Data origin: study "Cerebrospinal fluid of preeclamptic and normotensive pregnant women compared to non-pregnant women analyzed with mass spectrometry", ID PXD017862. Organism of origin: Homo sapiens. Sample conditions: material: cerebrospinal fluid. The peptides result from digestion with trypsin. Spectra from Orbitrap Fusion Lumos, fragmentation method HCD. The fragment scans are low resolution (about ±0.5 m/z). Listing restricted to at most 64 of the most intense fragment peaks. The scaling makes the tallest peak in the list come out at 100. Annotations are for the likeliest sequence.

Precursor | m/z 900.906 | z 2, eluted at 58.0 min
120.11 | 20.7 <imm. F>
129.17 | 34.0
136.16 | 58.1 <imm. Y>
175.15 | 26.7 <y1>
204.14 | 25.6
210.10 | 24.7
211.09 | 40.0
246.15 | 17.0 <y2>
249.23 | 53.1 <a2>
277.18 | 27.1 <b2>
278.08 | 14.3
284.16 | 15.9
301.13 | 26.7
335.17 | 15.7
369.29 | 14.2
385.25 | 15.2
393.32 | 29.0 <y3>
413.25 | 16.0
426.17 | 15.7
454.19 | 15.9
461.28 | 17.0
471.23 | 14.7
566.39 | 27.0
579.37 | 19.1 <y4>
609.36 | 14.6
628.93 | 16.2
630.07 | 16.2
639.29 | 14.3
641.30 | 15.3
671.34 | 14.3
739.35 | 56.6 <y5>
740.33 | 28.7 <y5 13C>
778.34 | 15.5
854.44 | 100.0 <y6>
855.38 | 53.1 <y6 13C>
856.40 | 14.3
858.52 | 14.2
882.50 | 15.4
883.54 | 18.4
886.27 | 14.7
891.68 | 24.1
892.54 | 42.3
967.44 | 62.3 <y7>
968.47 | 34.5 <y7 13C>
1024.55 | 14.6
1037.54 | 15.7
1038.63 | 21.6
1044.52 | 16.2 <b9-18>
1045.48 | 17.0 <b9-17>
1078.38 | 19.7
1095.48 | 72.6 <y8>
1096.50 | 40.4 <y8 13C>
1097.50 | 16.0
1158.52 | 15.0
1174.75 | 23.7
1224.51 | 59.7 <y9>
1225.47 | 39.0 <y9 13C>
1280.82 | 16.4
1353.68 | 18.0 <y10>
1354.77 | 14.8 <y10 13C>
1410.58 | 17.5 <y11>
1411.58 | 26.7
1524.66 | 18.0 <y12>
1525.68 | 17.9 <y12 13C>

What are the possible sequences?
IYNGEEQIDC[Carbamidomethyl]WFAR (prob. 0.99)

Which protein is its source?
Inter-alpha-trypsin inhibitor heavy chain H5 (ITIH5, Q86UX2), residues 895 to 908.

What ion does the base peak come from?
mz=854.44; ion=y6; description=the last 6 residues (DCWFAR), charge 1+

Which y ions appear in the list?
y1, y2, y3, y4, y5, y6, y7, y8, y9, y10, y11 and y12.

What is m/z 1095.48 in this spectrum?
The m/z 1095.48 peak is y8, meaning the last 8 residues (QIDCWFAR), charge 1+.